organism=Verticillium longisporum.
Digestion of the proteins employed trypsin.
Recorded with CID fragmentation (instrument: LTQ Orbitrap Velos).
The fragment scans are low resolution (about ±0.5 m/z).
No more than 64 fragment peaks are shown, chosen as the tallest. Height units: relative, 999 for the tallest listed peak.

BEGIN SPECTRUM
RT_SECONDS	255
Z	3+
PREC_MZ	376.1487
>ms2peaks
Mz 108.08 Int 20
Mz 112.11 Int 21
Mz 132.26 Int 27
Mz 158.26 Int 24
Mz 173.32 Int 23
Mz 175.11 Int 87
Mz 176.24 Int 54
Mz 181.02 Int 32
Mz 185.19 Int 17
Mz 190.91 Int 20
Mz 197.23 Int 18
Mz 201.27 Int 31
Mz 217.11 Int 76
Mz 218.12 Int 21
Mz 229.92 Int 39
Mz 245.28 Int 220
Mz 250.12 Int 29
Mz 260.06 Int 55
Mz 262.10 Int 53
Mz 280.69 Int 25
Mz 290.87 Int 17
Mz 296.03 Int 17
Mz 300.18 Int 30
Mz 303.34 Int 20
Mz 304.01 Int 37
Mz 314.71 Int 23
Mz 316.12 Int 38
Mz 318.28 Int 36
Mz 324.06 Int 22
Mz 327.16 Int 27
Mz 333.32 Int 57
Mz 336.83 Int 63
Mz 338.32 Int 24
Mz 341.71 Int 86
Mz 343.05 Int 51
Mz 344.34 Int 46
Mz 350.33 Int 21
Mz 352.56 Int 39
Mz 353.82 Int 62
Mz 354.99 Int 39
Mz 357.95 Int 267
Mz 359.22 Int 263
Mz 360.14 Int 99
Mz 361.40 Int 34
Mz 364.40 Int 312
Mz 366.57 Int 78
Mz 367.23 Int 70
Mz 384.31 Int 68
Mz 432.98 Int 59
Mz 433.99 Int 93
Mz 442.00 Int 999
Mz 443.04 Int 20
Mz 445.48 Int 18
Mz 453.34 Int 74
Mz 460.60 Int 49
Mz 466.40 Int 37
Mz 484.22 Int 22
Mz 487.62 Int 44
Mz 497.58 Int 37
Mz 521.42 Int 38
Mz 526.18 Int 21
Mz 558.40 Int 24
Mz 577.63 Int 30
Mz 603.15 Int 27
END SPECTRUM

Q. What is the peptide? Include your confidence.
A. DEDKDDM(ox)SR
Probability correct: 98%

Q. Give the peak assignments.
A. 175.11 y1 | 262.10 y2 | 442.00 y7++ | 603.15 b5

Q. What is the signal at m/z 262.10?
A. For m/z 262.10, the assignment is y2: the last 2 residues (SR), charge 1+.

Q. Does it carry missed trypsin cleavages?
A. Number missed: 1, directly after K4.

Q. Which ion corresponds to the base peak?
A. At m/z 442.00: y7++, corresponding to the last 7 residues (DKDDMSR), charge 2+.